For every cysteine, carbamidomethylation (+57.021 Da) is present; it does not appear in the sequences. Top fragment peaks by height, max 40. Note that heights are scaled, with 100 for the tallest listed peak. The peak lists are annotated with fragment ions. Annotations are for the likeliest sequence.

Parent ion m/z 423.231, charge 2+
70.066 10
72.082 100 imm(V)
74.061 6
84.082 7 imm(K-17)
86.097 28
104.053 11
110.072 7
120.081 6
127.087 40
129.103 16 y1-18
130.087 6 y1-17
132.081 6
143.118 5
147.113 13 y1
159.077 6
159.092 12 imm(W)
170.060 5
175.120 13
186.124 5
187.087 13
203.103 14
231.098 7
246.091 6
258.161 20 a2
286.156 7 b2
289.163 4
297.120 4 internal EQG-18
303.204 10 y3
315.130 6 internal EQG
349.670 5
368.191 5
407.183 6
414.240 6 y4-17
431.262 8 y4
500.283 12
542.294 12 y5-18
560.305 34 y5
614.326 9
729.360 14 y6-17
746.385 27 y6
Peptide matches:
* VWEQGVK, confident
Elemental formula: C39H60N10O11
Share of listed intensity explained: 57%
Backbone bonds with an ion: 5 of 6
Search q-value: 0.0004
Protein: 60S ribosomal protein L31 (SMACR_01613, A0A8S9A328)
Position in protein: 70-76
Taxon: Sordaria macrospora
Precursor neutral mass: 844.447 Da

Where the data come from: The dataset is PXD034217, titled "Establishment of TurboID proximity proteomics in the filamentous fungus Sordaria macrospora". Organism of origin: Sordaria macrospora. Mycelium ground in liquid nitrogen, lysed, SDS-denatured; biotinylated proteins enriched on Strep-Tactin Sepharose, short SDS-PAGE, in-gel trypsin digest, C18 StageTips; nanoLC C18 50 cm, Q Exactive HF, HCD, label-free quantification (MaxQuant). Conditions of this sample: material: mycelium; medium: Sordaria Westergaard's medium with 50 nM biotin and 40 mg/L arginine; time: 4 days growth; treatment: biotin boost 10 µM, 30 min; extract: biotin affinity purification (Strep-Tactin). Cleavage enzyme: trypsin. Mass spectrometer used: Q Exactive HF. Charge deconvolution was applied to those fragments whose charge was readable.